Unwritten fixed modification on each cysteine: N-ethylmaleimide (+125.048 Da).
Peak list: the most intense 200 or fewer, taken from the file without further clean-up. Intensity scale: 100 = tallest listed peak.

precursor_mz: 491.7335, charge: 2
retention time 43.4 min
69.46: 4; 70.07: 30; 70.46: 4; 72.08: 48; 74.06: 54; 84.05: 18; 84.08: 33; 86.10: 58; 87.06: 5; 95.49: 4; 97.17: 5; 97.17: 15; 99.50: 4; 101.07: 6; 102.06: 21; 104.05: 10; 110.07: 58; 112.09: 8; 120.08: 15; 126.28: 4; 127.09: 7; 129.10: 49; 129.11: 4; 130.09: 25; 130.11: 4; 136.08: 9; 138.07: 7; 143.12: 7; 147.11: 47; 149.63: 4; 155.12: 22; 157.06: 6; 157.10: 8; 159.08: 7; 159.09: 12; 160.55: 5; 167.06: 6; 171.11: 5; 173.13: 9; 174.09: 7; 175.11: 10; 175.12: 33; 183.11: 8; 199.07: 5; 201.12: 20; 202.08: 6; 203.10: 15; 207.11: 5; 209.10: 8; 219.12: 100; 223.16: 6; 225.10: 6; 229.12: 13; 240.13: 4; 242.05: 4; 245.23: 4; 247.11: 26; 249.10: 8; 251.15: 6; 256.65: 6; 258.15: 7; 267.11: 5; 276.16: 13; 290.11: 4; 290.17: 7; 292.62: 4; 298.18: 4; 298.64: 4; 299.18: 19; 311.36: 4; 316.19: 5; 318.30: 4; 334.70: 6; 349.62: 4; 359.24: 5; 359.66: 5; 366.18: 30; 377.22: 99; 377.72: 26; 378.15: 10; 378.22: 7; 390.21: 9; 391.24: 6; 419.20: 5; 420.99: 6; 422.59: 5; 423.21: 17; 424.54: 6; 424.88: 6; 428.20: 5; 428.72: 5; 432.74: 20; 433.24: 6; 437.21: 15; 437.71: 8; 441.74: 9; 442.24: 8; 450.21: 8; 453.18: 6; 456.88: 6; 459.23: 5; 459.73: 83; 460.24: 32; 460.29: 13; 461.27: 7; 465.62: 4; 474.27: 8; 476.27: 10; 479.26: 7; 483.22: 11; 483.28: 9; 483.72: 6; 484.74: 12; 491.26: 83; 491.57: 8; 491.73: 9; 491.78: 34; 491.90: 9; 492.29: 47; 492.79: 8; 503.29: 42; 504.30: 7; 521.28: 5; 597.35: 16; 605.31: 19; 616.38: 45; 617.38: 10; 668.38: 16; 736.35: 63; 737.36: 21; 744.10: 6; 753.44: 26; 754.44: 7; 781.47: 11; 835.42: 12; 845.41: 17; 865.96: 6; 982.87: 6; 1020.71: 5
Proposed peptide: M[+15.9949]VMETVEK (99%)
Mass error: +1.4 ppm | Intensity explained: 35% | Cleavages seen: 6 of 7 | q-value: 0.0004
Explained peaks: 72.08 = imm V; 74.06 = imm T; 84.05 = imm E-H2O; 84.08 = imm K-NH3; 102.06 = imm E; 104.05 = imm M; 129.10 = y1-H2O; 130.09 = y1-NH3; 130.11 = y1-H2O 13C; 147.11 = y1; 183.11 = b2-CH4SO; 219.12 = a2; 247.11 = b2; 258.15 = y2-H2O; 276.16 = y2; 378.15 = b3; 459.73 = prec-CH4SO^2; 460.24 = prec-CH4SO^2 13C; 476.27 = y4; 483.22 = prec-NH3^2; 483.72 = prec-NH3^2 13C; 491.73 = prec^2; 605.31 = y5; 736.35 = y6; 737.36 = y6 13C; 835.42 = y7

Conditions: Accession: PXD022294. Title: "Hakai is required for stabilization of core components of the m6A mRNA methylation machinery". Organism of origin: Drosophila melanogaster. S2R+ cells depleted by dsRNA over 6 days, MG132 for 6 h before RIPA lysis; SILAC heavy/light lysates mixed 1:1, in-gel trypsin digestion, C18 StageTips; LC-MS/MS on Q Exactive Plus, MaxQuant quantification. Sample details: strain: S2R+; material: cells; genotype: control knockdown (lacZ dsRNA). Proteolytic enzyme: trypsin. For these measurements the instrument was Q Exactive Plus and fragmentation was done by HCD.